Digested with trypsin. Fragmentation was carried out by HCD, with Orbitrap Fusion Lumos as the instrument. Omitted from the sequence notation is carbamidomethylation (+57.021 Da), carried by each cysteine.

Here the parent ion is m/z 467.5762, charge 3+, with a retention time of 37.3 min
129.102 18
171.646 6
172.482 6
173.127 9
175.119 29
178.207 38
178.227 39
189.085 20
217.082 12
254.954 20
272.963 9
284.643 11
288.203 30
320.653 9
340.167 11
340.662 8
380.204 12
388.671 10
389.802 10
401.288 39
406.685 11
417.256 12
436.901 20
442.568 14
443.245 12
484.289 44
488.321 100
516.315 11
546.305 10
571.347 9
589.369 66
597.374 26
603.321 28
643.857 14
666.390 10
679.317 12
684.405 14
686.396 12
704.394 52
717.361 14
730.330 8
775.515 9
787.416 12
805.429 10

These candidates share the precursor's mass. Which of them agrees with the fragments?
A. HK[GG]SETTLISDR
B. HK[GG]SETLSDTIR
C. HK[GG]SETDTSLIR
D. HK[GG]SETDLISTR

Answer: C
The number of matched b and y ions is 4 for A, 5 for B, 9 for C and 6 for D.

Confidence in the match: very strong
Ions assigned: y1 (175.119) | y2 (288.203) | y3 (401.288) | y4 (488.321) | y5 (589.369) | y6 (704.394) | y7 (805.429) | b2 (380.204) | b6 2+ (406.685) | b5-H2O (679.317) | b5-H2O 2+ (340.167) | int(TS) (189.085) | int(SE) (217.082)